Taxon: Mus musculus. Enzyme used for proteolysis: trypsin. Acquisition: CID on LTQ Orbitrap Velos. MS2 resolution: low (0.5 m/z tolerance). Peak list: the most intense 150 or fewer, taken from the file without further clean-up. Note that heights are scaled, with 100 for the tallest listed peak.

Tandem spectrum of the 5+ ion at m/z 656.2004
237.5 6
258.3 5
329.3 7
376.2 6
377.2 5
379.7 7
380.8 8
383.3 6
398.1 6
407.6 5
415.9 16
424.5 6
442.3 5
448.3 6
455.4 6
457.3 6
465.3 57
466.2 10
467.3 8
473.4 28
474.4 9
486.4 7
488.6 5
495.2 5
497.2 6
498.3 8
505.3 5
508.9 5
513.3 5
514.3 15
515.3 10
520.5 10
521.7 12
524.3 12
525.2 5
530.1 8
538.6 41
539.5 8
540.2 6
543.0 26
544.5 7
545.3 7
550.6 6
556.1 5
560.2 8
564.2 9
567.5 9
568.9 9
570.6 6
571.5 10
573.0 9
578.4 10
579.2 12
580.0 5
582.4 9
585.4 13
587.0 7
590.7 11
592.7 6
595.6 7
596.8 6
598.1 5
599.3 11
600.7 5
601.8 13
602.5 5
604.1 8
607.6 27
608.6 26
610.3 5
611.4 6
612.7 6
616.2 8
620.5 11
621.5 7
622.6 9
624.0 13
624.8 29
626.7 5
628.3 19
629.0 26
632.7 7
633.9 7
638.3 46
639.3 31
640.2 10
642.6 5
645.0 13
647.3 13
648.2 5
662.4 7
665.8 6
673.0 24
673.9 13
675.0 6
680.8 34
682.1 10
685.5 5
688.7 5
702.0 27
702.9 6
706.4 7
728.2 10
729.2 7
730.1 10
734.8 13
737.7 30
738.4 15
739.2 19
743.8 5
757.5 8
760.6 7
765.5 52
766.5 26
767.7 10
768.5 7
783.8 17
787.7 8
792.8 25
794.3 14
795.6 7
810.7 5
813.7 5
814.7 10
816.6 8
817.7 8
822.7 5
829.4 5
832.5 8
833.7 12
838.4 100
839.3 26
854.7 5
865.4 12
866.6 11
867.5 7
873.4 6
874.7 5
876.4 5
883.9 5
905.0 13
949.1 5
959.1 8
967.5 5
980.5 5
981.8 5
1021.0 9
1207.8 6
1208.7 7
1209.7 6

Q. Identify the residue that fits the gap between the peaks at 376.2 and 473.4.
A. Measured gap 97.2 versus residue mass 97.1: a match to proline (P).

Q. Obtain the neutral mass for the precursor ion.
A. Subtract 1.00728 from the m/z and multiply the result by 5: 3275.966 Da.

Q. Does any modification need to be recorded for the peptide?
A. Yes. Mods: a TMT 6/10/11-plex tag on the N-terminus, a TMT 6/10/11-plex tag on K22 and a TMT 6/10/11-plex tag on K24.

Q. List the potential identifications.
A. (tmt)-VPLLLPNVSALESQIEMGNIVK(tmt)PK(tmt)
Assignment confidence: confident, 99%

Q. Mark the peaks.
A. y_19(3+) at 838.4, y_4(2+) at 465.3, b_5 at 765.5, b_8(2+) at 538.6, y_2 at 473.4, y_7(2+) at 607.6, b_5 iso1 at 766.5, y_3(2+) at 415.9, y_2 iso1 at 474.4, b_1 at 329.3, y_1 at 376.2

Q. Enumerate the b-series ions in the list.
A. b1, b5 and b8.

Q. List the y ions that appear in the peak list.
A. y1, y2, y3, y4, y7 and y19.